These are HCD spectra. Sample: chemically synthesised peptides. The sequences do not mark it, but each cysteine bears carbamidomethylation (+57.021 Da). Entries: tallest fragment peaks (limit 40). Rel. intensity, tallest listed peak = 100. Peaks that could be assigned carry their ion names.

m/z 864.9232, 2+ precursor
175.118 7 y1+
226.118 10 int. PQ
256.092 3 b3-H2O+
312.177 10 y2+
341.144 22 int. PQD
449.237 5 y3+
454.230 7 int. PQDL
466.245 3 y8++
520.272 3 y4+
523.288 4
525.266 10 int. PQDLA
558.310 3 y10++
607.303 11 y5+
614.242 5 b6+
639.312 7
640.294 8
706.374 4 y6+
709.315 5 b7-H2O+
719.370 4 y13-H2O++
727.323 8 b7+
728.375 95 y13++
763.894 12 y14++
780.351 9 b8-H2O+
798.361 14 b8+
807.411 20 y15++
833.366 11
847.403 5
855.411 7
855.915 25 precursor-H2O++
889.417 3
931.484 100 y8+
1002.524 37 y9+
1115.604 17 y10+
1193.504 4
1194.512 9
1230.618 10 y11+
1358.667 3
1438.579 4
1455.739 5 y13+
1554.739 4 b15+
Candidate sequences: {"DSAPQDLAPQVSAHHR": "very high, 99%"}
Chemical formula: C72H113N25O25; Monoisotopic mass: 1727.8339 Da; Mass error: -1.2 ppm; Share of listed intensity explained: 88%; Backbone bonds with an ion: 13 of 15